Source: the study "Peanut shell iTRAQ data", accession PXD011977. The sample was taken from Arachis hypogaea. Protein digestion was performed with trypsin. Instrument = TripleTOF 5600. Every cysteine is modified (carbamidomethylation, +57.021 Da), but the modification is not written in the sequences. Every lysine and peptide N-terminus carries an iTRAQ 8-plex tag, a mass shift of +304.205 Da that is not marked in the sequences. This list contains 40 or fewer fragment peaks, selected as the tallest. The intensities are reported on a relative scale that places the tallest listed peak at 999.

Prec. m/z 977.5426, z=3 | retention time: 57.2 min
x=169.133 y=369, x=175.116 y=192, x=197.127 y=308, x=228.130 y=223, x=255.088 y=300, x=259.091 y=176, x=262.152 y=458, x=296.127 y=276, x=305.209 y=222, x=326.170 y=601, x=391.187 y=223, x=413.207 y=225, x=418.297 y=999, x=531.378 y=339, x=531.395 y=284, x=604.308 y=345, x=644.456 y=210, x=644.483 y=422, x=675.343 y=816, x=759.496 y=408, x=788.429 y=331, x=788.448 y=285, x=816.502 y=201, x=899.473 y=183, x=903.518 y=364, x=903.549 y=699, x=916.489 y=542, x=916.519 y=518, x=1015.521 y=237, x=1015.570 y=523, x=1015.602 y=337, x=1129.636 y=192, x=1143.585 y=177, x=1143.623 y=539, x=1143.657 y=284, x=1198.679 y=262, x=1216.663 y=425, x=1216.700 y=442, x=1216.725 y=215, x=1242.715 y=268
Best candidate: IILDGSPESPVEFVQVQIANVESR
Assignment confidence: 99%
Other contenders: n/a
PTMs: only the fixed ones; Chemical formula: C123[13C]7H212N33[15N]O42; Theoretical neutral mass: 2929.5704 Da; Mass error: +12.1 ppm; Share of listed intensity explained: 65%; Bond coverage: 17 of 23; Observed mass: 2929.606 Da; Order not shown by the fragments: P7-E8, P10-V14, N20-V21
Fragment annotation: 418.297 [b1+], 675.343 [y6+], 903.549 [b6+], 326.170 [int PVE], 916.489 [y8+], 1143.623 [y10+], 1015.570 [y9+], 262.152 [y2+], 1216.663 [b9+], 759.496 [b4+], 169.133 [int PV-CO], 604.308 [y5+], 531.378 [b2+], 788.429 [y7+], 197.127 [int PV], 1198.679 [b9-H2O+], 413.207 [int ESPV], 391.187 [y3+], 644.456 [b3+], 816.502 [b5+], 175.116 [y1+], 1129.636 [b8+], 899.473 [y8-NH3+]